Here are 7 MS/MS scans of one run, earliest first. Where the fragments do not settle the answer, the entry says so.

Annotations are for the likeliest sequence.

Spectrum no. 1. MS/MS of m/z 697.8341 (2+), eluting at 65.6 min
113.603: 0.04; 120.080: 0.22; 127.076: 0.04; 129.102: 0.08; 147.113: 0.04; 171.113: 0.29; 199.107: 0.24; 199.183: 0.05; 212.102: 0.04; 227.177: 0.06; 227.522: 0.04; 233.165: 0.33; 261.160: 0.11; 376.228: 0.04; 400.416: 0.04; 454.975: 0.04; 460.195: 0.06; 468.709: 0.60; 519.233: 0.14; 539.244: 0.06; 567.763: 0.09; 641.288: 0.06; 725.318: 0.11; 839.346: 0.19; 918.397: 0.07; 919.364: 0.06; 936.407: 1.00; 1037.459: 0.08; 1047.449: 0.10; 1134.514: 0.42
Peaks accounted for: 147.113 = y1, 539.244 = y4, 725.318 = y6, 839.346 = y7, 936.407 = y8, 468.709 = y8 2+, 1037.459 = y9, 519.233 = y9 2+, 1134.514 = y10, 567.763 = y10 2+, 641.288 = y11 2+, 261.160 = b2, 129.102 = y1-H2O, 918.397 = y8-H2O, 460.195 = y8-NH3 2+, 233.165 = a2, 171.113 = int PT-CO, 199.107 = int PT, 212.102 = int PN, 120.080 = immonium F
Plausible peptides:
- IFPTPNGEM(diox)TQK (0.85)
- other (0.15)
PTMs: dioxidation on M9

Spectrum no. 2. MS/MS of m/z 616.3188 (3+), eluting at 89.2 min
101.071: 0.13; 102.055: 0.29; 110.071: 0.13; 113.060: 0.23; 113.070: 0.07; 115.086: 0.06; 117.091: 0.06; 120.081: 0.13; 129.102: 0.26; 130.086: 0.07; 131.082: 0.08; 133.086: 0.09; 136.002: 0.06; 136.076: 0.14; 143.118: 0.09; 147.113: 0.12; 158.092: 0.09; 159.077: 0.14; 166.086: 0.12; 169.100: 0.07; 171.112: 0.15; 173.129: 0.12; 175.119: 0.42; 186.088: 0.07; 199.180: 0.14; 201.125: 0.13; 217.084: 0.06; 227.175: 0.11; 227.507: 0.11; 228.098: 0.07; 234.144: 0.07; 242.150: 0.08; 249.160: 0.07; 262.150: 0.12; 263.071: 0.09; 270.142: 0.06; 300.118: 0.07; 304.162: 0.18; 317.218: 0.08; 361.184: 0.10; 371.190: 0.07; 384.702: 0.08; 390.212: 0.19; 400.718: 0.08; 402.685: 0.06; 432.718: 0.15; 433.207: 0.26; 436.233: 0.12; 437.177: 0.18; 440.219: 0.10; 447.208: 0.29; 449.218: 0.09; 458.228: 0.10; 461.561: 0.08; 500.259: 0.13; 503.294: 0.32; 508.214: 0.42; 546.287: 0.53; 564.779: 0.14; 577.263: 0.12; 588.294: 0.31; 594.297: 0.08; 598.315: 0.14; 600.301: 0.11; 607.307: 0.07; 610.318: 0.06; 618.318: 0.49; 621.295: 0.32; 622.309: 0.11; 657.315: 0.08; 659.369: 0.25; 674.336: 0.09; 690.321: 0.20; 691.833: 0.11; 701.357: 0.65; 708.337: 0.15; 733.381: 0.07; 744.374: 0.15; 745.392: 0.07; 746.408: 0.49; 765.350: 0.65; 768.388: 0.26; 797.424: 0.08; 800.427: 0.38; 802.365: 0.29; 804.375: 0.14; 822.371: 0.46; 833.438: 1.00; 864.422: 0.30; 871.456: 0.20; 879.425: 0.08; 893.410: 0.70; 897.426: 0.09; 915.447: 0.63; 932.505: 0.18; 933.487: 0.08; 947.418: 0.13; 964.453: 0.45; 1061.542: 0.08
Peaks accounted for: 175.119 = y1, 262.150 = y2, 390.212 = y3, 503.294 = y4, 618.318 = y5, 263.071 = b2, 804.375 = b7, 158.092 = y1-NH3, 600.301 = y5-H2O, 610.318 = precursor-NH3 3+, 101.071 = immonium Q, 120.081 = immonium F
Plausible peptides:
- M(ox)DFSIPPTLPLDLQSR as its M+1 isotope (0.65)
- other (0.35)

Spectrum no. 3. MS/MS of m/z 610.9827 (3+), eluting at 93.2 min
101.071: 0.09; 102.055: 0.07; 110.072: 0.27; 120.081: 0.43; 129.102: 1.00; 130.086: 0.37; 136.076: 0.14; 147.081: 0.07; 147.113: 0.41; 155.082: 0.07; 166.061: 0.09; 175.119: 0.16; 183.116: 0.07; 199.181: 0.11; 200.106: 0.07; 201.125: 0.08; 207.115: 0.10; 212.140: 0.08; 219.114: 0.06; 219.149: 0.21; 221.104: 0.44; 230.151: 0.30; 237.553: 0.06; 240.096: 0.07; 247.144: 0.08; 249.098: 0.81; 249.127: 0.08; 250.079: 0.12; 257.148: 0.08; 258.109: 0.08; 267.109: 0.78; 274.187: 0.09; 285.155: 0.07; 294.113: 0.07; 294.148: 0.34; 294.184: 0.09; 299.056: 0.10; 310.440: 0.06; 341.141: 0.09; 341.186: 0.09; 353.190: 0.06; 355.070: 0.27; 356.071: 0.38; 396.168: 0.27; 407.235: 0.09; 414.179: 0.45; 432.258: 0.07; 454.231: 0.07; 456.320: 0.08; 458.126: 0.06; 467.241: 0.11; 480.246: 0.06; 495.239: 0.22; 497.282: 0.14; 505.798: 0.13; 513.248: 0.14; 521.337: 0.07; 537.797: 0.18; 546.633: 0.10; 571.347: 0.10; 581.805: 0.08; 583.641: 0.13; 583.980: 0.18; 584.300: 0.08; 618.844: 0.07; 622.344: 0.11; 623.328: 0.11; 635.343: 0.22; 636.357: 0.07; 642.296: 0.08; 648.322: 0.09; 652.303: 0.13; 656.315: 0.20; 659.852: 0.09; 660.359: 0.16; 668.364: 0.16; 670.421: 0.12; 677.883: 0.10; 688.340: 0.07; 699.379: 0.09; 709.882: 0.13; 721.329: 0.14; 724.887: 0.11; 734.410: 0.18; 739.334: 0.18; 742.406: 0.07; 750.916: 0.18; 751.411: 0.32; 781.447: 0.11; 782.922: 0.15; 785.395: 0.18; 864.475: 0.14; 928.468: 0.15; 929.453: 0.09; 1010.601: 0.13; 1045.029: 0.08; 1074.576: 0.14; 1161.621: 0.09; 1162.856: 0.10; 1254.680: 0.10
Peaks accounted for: no assignments
Plausible peptides: no peptide assigned

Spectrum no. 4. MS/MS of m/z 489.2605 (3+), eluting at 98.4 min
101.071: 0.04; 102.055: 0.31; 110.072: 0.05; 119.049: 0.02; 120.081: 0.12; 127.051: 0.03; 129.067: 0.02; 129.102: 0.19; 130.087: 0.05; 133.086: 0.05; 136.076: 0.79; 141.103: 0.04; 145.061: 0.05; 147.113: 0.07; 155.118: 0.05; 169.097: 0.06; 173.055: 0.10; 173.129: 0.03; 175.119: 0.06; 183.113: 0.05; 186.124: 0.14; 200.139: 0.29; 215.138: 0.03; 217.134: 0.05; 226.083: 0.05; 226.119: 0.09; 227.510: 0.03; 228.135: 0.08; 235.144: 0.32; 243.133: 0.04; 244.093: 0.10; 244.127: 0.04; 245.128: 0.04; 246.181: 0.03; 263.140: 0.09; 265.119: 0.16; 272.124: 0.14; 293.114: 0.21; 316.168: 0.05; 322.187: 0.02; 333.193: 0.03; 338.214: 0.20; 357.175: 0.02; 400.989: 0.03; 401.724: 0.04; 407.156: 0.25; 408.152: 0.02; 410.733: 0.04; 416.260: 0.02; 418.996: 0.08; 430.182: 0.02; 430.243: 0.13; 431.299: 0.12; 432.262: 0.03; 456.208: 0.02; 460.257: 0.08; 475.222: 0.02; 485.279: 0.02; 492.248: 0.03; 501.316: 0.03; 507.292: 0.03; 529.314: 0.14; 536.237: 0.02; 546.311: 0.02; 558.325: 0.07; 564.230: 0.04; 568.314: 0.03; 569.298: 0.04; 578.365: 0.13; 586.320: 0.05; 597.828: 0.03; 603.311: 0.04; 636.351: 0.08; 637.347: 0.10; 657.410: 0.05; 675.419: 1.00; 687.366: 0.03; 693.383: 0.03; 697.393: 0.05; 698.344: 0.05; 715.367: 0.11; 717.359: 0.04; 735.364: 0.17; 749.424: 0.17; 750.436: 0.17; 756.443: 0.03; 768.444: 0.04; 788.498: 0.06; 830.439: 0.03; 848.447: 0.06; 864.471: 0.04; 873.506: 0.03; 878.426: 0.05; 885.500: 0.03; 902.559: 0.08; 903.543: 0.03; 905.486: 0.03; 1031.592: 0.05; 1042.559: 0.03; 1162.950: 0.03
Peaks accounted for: 147.113 = y1, 246.181 = y2, 431.299 = y3, 578.365 = y4, 675.419 = y5, 338.214 = y5 2+, 788.498 = y6, 1031.592 = y8, 597.828 = y9 2+, 173.055 = b2, 272.124 = b3, 564.230 = b5, 129.102 = y1-H2O, 130.087 = y1-NH3, 507.292 = y8-H2O 2+, 145.061 = a2, 244.127 = a3, 536.237 = a5, 357.175 = int ENI, 407.156 = int YEN, 430.243 = int PFK(cam), 432.262 = int FK(cam)V, 529.314 = int PFK(cam)V, 102.055 = immonium E, 120.081 = immonium F, 136.076 = immonium Y
Plausible peptides:
- DGVYENIPFK(cam)VK (0.90)
PTMs: carbamidomethylation on K10

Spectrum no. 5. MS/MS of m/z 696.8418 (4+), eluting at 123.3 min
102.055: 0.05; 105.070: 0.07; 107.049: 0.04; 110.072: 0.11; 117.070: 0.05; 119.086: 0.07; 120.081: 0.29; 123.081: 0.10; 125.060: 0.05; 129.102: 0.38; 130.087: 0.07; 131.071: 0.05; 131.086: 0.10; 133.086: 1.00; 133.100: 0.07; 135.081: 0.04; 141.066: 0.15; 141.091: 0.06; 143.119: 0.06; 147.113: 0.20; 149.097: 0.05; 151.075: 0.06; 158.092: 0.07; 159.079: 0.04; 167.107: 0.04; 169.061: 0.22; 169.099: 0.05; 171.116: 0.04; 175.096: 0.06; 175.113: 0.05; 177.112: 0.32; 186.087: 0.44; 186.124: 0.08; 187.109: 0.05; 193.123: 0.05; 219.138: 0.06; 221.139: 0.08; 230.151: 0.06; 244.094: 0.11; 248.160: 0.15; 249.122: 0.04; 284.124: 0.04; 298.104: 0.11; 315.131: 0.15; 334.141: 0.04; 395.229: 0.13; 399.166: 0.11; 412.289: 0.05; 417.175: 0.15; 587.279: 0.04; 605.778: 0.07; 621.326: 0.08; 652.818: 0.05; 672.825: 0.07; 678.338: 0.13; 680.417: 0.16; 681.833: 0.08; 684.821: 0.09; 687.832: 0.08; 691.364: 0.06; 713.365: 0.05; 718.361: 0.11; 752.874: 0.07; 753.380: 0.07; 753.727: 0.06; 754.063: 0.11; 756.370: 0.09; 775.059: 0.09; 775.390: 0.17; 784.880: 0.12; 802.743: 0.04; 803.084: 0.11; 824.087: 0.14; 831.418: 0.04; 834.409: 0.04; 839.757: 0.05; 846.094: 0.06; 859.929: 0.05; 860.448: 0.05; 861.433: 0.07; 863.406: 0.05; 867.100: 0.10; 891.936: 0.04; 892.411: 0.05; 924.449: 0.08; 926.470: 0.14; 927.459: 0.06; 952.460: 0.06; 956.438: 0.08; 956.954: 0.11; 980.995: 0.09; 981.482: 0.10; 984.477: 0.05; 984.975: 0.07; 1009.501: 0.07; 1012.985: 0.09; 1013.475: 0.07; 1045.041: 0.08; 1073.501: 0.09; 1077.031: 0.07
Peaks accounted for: 147.113 = y1, 248.160 = y2, 395.229 = y3, 621.326 = y5, 678.338 = y6, 926.470 = y8, 1073.501 = y9, 684.821 = y11 2+, 784.880 = y13 2+, 834.409 = y14 2+, 891.936 = y15 2+, 956.438 = y16 2+, 1012.985 = y17 2+, 1077.031 = y18 2+, 718.361 = y18 3+, 775.059 = y20 3+, 824.087 = y21 3+, 867.100 = y22 3+, 186.087 = b2, 315.131 = b3, 129.102 = y1-H2O, 130.087 = y1-NH3, 230.151 = y2-H2O, 1009.501 = y9-CH4SO, 652.818 = y11-CH4SO 2+, 752.874 = y13-CH4SO 2+, 859.929 = y15-CH4SO 2+, 924.449 = y16-CH4SO 2+, 980.995 = y17-CH4SO 2+, 1045.041 = y18-CH4SO 2+, 169.061 = b2-NH3, 298.104 = b3-NH3, 158.092 = a2, 284.124 = int GPE, 334.141 = int EFG, 102.055 = immonium E, 110.072 = immonium H, 120.081 = immonium F, 753.380 = y13-CH4SO 2+ isotope, 775.390 = y20 3+ isotope
Plausible peptides:
- ANEFGIKLEDVSITH(cam)M(ox)TFGPEFTK (0.65)
- other (0.35)

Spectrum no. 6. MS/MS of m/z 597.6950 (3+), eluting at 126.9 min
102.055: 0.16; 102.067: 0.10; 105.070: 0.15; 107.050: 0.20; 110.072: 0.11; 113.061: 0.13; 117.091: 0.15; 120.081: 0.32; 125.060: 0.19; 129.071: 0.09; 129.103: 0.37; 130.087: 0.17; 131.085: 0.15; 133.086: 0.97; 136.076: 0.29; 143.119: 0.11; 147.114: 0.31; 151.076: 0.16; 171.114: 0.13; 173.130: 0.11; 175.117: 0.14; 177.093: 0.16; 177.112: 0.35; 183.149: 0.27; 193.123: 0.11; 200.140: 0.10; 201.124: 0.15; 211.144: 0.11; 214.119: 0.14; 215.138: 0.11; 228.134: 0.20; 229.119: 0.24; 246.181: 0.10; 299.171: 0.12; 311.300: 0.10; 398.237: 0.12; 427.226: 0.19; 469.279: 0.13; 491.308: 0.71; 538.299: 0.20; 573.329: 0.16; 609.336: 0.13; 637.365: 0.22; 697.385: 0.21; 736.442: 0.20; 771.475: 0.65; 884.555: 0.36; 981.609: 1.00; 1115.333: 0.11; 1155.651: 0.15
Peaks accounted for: 147.114 = y1, 246.181 = y2, 173.130 = y3 2+, 771.475 = y7, 884.555 = y8, 981.609 = y9, 491.308 = y9 2+, 229.119 = b2, 697.385 = b7, 129.103 = y1-H2O, 130.087 = y1-NH3, 609.336 = b6-NH3, 201.124 = a2, 299.171 = int NLA, 398.237 = int VNLA, 469.279 = int K(fo)NVV, 538.299 = int PLGK(fo)N, 637.365 = int PLGK(fo)NV, 102.055 = immonium E
Plausible peptides:
- VEVNLAAIPLGK(fo)NVVVK (0.85)
- other (0.15)
PTMs: formylation on K12

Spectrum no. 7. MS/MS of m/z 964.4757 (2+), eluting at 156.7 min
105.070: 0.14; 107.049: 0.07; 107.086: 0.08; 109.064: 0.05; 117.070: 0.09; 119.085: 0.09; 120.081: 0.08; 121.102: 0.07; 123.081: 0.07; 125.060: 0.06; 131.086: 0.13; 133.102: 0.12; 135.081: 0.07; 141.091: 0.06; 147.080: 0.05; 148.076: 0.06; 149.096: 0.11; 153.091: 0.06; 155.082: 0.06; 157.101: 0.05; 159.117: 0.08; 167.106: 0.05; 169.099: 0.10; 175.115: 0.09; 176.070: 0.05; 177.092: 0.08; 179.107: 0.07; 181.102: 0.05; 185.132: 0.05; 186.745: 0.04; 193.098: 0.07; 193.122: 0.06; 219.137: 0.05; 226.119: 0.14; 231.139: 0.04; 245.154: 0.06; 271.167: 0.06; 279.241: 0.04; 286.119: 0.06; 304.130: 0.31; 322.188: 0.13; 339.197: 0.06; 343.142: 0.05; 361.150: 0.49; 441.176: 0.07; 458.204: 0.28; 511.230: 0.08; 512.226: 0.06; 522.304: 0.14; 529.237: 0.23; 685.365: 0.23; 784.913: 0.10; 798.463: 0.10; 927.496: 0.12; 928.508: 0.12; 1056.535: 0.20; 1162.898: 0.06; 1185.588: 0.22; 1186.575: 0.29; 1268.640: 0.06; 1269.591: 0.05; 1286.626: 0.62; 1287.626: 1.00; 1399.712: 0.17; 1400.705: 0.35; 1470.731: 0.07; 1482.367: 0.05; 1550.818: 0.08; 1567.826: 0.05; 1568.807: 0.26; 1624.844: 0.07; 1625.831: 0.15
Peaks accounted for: 322.188 = y2, 522.304 = y4, 685.365 = y5, 798.463 = y6, 927.496 = y7, 1056.535 = y8, 1185.588 = y9, 1286.626 = y10, 1399.712 = y11, 1470.731 = y12, 1624.844 = y14, 176.070 = b1, 304.130 = b2, 361.150 = b3, 458.204 = b4, 529.237 = b5, 1269.591 = y10-NH3, 286.119 = b2-H2O, 343.142 = b3-H2O, 441.176 = b4-NH3, 511.230 = b5-H2O, 148.076 = a1, 155.082 = int GP, 169.099 = int PA, 226.119 = int GPA, 120.081 = immonium F, 928.508 = y7 isotope
Plausible peptides:
- (fo)-FQGPALTEEEIYSLFR (0.85)
- other (0.15)
PTMs: formylation on the N-terminus

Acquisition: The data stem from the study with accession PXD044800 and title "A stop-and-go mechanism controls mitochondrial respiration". organism=Saccharomyces cerevisiae. Mitochondria solubilised in digitonin for blue-native PAGE slices, or in Laemmli buffer for SDS-PAGE sections; in-gel tryptic digestion; nano-LC C18 reversed phase; Orbitrap Exploris 480, positive mode, data-dependent HCD MS/MS, label-free. Conditions of this sample: material: mitochondria. Peptides were generated by digestion with trypsin. Instrument for these spectra: Orbitrap Exploris 480.